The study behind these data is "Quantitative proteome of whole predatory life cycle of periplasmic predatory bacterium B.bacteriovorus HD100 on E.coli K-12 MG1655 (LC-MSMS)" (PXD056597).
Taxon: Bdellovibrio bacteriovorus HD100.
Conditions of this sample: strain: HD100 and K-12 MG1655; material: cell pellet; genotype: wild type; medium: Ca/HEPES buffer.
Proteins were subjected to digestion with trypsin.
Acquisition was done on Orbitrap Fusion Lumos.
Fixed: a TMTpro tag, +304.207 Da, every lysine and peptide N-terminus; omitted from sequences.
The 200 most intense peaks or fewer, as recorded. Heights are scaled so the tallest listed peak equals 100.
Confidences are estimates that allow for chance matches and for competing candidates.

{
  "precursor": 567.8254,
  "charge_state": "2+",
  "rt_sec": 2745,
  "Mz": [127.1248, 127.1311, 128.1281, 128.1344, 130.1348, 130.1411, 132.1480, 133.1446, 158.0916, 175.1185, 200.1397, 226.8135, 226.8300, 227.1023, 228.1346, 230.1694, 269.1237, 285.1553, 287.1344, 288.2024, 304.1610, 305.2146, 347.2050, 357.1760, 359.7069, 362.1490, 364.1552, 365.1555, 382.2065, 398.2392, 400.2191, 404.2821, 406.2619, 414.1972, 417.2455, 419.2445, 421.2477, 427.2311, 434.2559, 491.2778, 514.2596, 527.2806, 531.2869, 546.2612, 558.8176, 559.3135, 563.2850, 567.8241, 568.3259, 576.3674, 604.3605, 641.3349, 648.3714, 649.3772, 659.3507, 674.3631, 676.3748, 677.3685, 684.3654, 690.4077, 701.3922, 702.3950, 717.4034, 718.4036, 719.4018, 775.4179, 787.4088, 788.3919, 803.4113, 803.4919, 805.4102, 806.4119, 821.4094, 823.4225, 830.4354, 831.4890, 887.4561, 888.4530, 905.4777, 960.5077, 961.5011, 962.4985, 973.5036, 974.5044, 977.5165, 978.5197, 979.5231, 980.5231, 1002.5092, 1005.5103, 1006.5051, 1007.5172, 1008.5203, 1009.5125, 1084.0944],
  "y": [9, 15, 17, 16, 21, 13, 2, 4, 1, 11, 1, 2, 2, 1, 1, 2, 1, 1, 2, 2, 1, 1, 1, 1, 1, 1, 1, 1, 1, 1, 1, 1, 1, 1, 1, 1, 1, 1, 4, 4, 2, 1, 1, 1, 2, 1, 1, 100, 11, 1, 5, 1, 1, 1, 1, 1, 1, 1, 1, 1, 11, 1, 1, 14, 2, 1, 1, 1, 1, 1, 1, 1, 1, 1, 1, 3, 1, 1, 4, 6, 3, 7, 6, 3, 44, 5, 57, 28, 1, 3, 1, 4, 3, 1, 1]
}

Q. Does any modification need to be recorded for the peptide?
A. No, none.

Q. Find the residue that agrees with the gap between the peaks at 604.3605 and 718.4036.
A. Difference 114.0431, in line with asparagine (N) (residue mass 114.0429).

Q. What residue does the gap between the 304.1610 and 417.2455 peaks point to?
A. The residue mass of leucine or isoleucine (L/I) is 113.0841, which matches the gap of 113.0845.

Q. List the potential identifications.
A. {"EGLNIER": 0.99}

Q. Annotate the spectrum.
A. 127.12 -> reporter ion, 127.13 -> reporter ion, 128.13 -> reporter ion, 128.13 -> reporter ion, 130.13 -> reporter ion, 130.14 -> reporter ion, 132.15 -> reporter ion, 133.14 -> reporter ion, 158.09 -> y(1)-NH3, 175.12 -> y(1), 285.16 -> internal-GLN, 287.13 -> y(2)-NH3, 304.16 -> y(2), 305.21 -> intact tag, 357.18 -> internal-NIE, 398.24 -> internal-GLNI, 400.22 -> y(3)-NH3, 406.26 -> a(1), 417.25 -> y(3), 434.26 -> b(1), 491.28 -> b(2), 514.26 -> y(4)-NH3, 531.29 -> y(4), 558.82 -> parent-H2O²⁺, 567.82 -> parent²⁺, 568.33 -> parent²⁺ 13C, 576.37 -> a(3), 604.36 -> b(3), 684.37 -> y(6)-NH3, 690.41 -> a(4), 701.39 -> y(6), 702.40 -> y(6) 13C, 718.40 -> b(4), 719.40 -> b(4) 13C, 803.49 -> a(5), 831.49 -> b(5)

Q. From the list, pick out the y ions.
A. y1, y2, y3, y4 and y6.

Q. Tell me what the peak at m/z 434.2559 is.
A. That's b(1) at m/z 434.2559, in other words the first residue (E), charge 1+.

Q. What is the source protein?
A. L,D-TPase catalytic domain-containing protein (Bd0553, Q6MQC2), residues 71 to 77.